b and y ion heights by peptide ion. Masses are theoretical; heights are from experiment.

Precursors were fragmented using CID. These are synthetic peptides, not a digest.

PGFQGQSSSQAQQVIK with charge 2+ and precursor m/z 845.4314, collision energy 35
260.20 6 y2
302.15 7 b3
359.27 11 y3
430.21 28 b4
451.26 4 y8(2+)
487.23 19 b5
487.32 19 y4
494.77 1 y9(2+)
538.29 9 y10(2+)
602.32 7 y11(2+)
615.29 48 b6
615.38 48 y5
630.83 2 y12(2+)
686.42 35 y6
694.86 6 y13(2+)
702.32 13 b7
768.39 13 y14(2+)
789.35 11 b8
796.90 5 y15(2+)
814.48 18 y7
876.38 4 b9
901.51 37 y8
988.54 52 y9
1004.44 18 b10
1075.48 100 b11
1075.57 100 y10
1203.54 33 b12
1203.63 33 y11
1260.65 69 y12
1331.60 14 b13
1388.71 7 y13
1430.67 23 b14
1535.78 1 y14
1543.75 15 b15
1592.80 1 y15

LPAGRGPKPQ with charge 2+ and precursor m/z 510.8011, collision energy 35
147.08 1 y1
211.14 3 b2
244.13 33 y2
282.18 1 b3
325.19 1 b7(2+)
339.20 1 b4
370.21 2 y7(2+)
372.22 1 y3
389.24 3 b8(2+)
405.73 6 y8(2+)
437.77 11 b9(2+)
454.26 100 y9(2+)
469.28 2 y4
495.30 7 b5
526.30 3 y5
552.33 1 b6
649.38 1 b7
682.40 1 y6
739.42 5 y7
777.47 55 b8
810.46 14 y8
874.53 1 b9
907.51 3 y9

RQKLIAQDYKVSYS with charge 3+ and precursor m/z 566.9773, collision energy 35
207.13 1 b3(2+)
263.68 6 b4(2+)
269.11 22 y2
285.17 18 b2
292.16 5 y5(2+)
320.22 14 b5(2+)
355.74 9 b6(2+)
356.15 9 y3
373.69 3 y6(2+)
413.26 26 b3
419.77 18 b7(2+)
431.20 3 y7(2+)
455.21 19 y4
477.28 48 b8(2+)
495.23 12 y8(2+)
526.35 98 b4
530.75 3 y9(2+)
558.81 38 b9(2+)
583.31 14 y5
587.29 1 y10(2+)
622.86 45 b10(2+)
639.43 47 b5
672.39 63 b11(2+)
707.88 13 y12(2+)
710.47 32 b6
715.91 100 b12(2+)
746.37 42 y6
797.44 94 b13(2+)
838.53 7 b7
861.40 50 y7
953.55 12 b8
989.46 13 y8
1060.49 15 y9
1116.62 5 b9
1173.58 1 y10
1244.71 1 b10
1343.78 1 b11
1414.76 1 y12
1430.81 1 b12

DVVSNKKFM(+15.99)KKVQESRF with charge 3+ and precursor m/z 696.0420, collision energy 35
205.11 2 y3(2+)
215.10 9 b2
314.17 4 b3
322.17 7 b6(2+)
322.19 7 y2
383.20 6 y6(2+)
386.22 4 b7(2+)
401.20 9 b4
409.22 51 y3
447.25 20 y7(2+)
511.29 13 y8(2+)
515.25 2 b5
533.27 5 b9(2+)
538.26 15 y4
584.81 19 y9(2+)
597.32 56 b10(2+)
643.34 21 b6
661.37 66 b11(2+)
666.32 100 y5
710.90 13 b12(2+)
722.39 15 y11(2+)
765.39 63 y6
771.44 7 b7
786.44 25 y12(2+)
839.45 66 b14(2+)
882.97 2 b15(2+)
886.98 99 y14(2+)
893.48 35 y7
918.50 7 b8
936.51 68 y15(2+)
961.02 2 b16(2+)
1021.58 8 y8
1065.54 2 b9
1168.61 1 y9
1193.63 1 b10
1443.78 1 y11

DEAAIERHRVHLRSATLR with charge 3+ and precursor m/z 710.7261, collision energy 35
245.08 9 b2
274.16 2 y5(2+)
288.20 5 y2
316.11 10 b3
352.21 1 y6(2+)
387.15 14 b4
389.25 4 y3
393.19 4 b7(2+)
408.76 10 y7(2+)
460.29 11 y4
477.29 12 y8(2+)
500.24 7 b5
526.82 38 y9(2+)
539.77 22 b9(2+)
547.32 25 y5
589.31 9 b10(2+)
604.87 22 y10(2+)
657.84 25 b11(2+)
714.38 4 b12(2+)
751.45 19 y12(2+)
785.38 30 b7
792.43 26 b13(2+)
815.97 11 y13(2+)
835.95 12 b14(2+)
871.46 11 b15(2+)
872.51 11 y14(2+)
921.99 25 b16(2+)
922.44 23 b8
943.55 12 y16(2+)
953.56 8 y8
978.53 100 b17(2+)
1008.07 1 y17(2+)
1052.63 5 y9
1078.54 3 b9
1177.61 1 b10
1208.73 2 y10
1314.67 1 b11
1427.75 1 b12

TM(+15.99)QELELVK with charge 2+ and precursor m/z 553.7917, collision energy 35
246.18 6 y2
249.09 19 b2
301.20 1 y5(2+)
359.27 13 y3
377.15 4 b3
429.75 2 y7(2+)
488.31 13 y4
503.27 14 y8(2+)
506.19 9 b4
601.39 15 y5
619.28 5 b5
730.43 22 y6
748.32 6 b6
858.49 100 y7
861.40 9 b7
960.47 19 b8
1005.53 2 y8

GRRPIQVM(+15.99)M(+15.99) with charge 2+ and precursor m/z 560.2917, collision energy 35
166.05 62 y1
214.13 7 b2
313.09 11 y2
370.23 20 b3
412.16 31 y3
477.77 65 b8(2+)
531.78 20 y8(2+)
540.22 9 y4
580.37 4 b5
653.30 1 y5
708.43 96 b6
750.35 2 y6
807.49 7 b7
906.45 1 y7
954.53 100 b8

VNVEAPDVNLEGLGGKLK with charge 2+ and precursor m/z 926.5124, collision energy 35
260.20 1 y2
313.19 2 b3
388.29 1 y3
442.23 5 b4
445.31 1 y4
502.33 5 y5
513.27 9 b5
514.81 1 y10(2+)
564.34 1 y11(2+)
610.32 1 b6
615.42 2 y6
621.86 1 y12(2+)
670.38 12 y13(2+)
672.44 13 y7
705.90 14 y14(2+)
725.35 2 b7
770.42 7 y15(2+)
796.92 1 b16(2+)
801.48 6 y8
819.96 25 y16(2+)
824.41 3 b8
853.46 1 b17(2+)
876.98 6 y17(2+)
914.57 4 y9
938.46 1 b9
1028.61 15 y10
1051.54 2 b10
1127.68 16 y11
1180.58 3 b11
1237.61 1 b12
1242.71 4 y12
1339.76 100 y13
1350.69 2 b13
1407.71 1 b14
1410.80 21 y14
1464.73 1 b15
1539.84 8 y15
1592.83 1 b16
1638.91 1 y16
1705.91 1 b17

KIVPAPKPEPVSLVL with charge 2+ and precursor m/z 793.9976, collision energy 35
231.17 1 y2
242.19 1 b2
341.25 15 b3
344.25 1 y3
416.28 1 b8(2+)
431.29 1 y4
438.31 1 b4
491.30 1 y9(2+)
509.34 9 b5
529.32 1 b10(2+)
530.35 1 y5
539.83 1 y10(2+)
575.35 1 y11(2+)
578.86 2 b11(2+)
606.40 2 b6
622.37 3 b12(2+)
623.87 2 y12(2+)
627.41 3 y6
673.41 3 y13(2+)
678.92 29 b13(2+)
728.45 100 b14(2+)
734.49 4 b7
756.45 1 y7
831.55 1 b8
853.50 2 y8
960.59 8 b9
981.60 1 y9
1057.64 1 b10
1078.65 5 y10
1149.69 1 y11
1156.71 6 b11
1243.74 1 b12
1246.74 34 y12
1345.81 4 y13
1356.82 2 b13
1455.89 1 b14
1458.89 2 y14

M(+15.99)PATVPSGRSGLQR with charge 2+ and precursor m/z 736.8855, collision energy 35
245.10 14 b2
303.18 15 y2
316.13 2 b3
387.22 5 y7(2+)
416.26 13 y3
417.18 53 b4
430.74 4 y8(2+)
457.23 12 b9(2+)
473.28 29 y4
479.26 35 y9(2+)
516.25 17 b5
528.80 17 y10(2+)
529.26 12 b11(2+)
560.32 46 y5
579.32 50 y11(2+)
585.80 9 b12(2+)
613.30 5 b6
614.84 100 y12(2+)
649.83 26 b13(2+)
663.37 72 y13(2+)
700.33 74 b7
716.42 24 y6
757.35 7 b8
773.44 6 y7
860.47 10 y8
913.46 4 b9
957.52 68 y9
1056.59 22 y10
1057.51 19 b11
1157.64 12 y11
1170.59 8 b12
1228.68 4 y12
1298.65 63 b13

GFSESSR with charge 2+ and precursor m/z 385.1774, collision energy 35
175.12 13 y1
205.10 34 b2
262.15 4 y2
283.13 8 y5(2+)
292.13 10 b3
349.18 16 y3
356.67 35 y6(2+)
421.17 7 b4
478.23 11 y4
508.20 5 b5
565.26 100 y5
595.24 2 b6
712.33 1 y6

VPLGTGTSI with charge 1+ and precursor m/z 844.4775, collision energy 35
310.21 7 b3
367.23 17 b4
377.20 5 y4
468.28 29 b5
478.25 15 y5
525.30 28 b6
535.27 55 y6
626.35 29 b7
648.36 28 y7
713.38 79 b8
745.41 100 y8

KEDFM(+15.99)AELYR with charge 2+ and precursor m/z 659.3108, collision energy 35
258.14 9 b2
326.18 1 y5(2+)
338.18 16 y2
369.66 1 b6(2+)
373.17 31 b3
399.69 1 y6(2+)
434.18 2 b7(2+)
451.27 45 y3
473.23 1 y7(2+)
490.72 1 b8(2+)
520.24 7 b4
572.26 1 b9(2+)
580.31 24 y4
651.35 100 y5
667.28 2 b5
738.31 5 b6
798.38 32 y6
867.36 19 b7
945.45 58 y7
980.44 10 b8
1060.48 78 y8
1143.50 10 b9
1189.52 83 y9